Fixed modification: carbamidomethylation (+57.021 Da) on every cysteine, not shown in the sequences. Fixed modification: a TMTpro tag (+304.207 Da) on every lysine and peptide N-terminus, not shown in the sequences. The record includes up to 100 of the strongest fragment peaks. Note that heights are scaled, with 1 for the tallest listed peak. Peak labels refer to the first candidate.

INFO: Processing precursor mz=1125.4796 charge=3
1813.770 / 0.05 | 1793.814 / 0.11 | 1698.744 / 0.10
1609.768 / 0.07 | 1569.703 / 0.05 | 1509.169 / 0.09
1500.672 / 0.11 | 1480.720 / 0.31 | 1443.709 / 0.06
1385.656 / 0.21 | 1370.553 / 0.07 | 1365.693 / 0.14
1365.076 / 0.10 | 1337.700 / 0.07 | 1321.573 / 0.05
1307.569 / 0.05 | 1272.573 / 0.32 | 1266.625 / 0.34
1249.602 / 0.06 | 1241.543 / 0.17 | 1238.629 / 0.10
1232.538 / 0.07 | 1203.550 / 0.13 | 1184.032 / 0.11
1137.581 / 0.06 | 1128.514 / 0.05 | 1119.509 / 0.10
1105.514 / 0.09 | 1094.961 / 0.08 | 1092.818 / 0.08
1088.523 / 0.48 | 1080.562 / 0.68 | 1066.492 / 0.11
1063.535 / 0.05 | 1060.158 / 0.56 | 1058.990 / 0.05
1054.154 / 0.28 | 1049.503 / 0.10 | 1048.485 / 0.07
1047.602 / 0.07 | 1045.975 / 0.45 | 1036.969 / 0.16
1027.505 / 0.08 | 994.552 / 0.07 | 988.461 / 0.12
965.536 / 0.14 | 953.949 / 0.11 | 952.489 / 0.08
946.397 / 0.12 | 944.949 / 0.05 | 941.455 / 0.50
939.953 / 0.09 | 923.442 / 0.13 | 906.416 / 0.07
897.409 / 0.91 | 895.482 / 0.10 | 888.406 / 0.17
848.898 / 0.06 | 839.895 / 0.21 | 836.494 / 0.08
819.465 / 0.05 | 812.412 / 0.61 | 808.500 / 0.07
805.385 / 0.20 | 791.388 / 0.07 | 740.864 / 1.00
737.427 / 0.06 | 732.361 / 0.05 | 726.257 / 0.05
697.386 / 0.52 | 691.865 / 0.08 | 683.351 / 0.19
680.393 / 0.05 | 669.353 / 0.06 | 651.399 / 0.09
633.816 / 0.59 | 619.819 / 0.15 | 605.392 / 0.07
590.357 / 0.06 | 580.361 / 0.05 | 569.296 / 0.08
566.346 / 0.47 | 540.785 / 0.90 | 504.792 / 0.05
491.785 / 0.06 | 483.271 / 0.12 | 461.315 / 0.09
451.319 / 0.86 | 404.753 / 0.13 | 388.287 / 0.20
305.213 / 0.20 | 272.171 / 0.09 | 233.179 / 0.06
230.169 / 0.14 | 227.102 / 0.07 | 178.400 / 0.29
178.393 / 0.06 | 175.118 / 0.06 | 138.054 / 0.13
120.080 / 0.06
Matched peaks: 451.319 = y1 | 566.346 = y2 | 697.386 = y3 | 812.412 = y4 | 941.455 = y5 | 1088.523 = y6 | 1203.550 = y7 | 1370.553 = y8 | 461.315 = b1 | 590.357 = b2 | 737.427 = b3 | 836.494 = b4 | 965.536 = b5 | 483.271 = b5^2 | 1080.562 = b6 | 540.785 = b6^2 | 1137.581 = b7 | 569.296 = b7^2 | 1266.625 = b8 | 633.816 = b8^2 | 1365.693 = b9 | 683.351 = b9^2 | 1480.720 = b10 | 740.864 = b10^2 | 1609.768 = b11 | 805.385 = b11^2 | 946.397 = b13^2 | 923.442 = y5-H2O | 1272.573 = y8-H3PO4 | 1385.656 = y9-H3PO4 | 1500.672 = y10-H3PO4 | 819.465 = b4-NH3 | 1063.535 = b6-NH3 | 1249.602 = b8-NH3 | 839.895 = b12-H3PO4^2 | 1793.814 = b13-H3PO4 | 897.409 = b13-H3PO4^2 | 953.949 = b14-H3PO4^2 | 1094.961 = b16-H3PO4^2 | 808.500 = a4 | 1238.629 = a8 | 1337.700 = a9 | 1092.818 = precursor-H3PO4^3 | 120.080 = immonium F | 305.213 = intact tag
Ranking:
1) REFVEDGEVDES[+79.9663]DIS[+79.9663]DFEDMDK [0.99]
Elemental formula: C124[13C]14H212N28[15N]4O59P2S
Explained intensity: 66%
Cleavages seen: 20 of 21
Taxon: Homo sapiens
Observed mass: 3373.417 Da
Order taken from the database: S12-D13

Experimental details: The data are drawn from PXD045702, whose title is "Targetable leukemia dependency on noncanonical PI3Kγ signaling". Taxon: Homo sapiens. The sample: extract: phosphopeptide enrichment (Fe-NTA). Digestion of the proteins employed trypsin. Spectra were acquired by HCD fragmentation; the instrument was Orbitrap Fusion Lumos.